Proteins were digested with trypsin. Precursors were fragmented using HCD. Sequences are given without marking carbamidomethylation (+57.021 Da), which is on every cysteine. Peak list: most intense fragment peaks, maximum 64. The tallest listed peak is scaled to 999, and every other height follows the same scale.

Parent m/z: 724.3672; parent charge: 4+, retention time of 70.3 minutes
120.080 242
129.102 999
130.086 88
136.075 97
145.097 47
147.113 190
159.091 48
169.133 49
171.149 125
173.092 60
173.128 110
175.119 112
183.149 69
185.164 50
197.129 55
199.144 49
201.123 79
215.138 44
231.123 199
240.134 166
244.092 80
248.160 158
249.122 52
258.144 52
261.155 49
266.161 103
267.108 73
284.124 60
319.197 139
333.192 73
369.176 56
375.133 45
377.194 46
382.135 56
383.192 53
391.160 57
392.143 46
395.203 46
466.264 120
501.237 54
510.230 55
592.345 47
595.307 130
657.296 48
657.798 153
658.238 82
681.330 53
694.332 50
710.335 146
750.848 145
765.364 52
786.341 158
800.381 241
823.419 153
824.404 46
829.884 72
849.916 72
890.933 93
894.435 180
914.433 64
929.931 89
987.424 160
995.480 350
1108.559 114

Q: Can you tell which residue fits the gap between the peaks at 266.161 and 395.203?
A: A gap of 129.042 fits glutamate (E), residue mass 129.043.

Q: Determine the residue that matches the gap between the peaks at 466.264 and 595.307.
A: The residue mass of glutamate (E) is 129.043, which matches the gap of 129.043.

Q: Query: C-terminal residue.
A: Lysine [K].

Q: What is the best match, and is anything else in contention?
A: KHEDFEKSLSAQEEKITALDEFATK
How sure: near certain
Lower-ranked matches: none

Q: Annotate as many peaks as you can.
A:
* 129.102 = y1-H2O
* 120.080 = imm(F)
* 147.113 = y1
* 786.341 = b6
* 248.160 = y2
* 823.419 = y7
* 710.335 = y6
* 319.197 = y3
* 595.307 = y5
* 466.264 = y4
* 266.161 = b2
* 130.086 = y1-NH3
* 829.884 = b14++
* 914.433 = b7
* 382.135 = int. HED
* 510.230 = b4
* 501.237 = b8++
* 765.364 = b13++
* 657.296 = b5
* 392.143 = int. EDF
* 395.203 = b3
* 377.194 = b3-H2O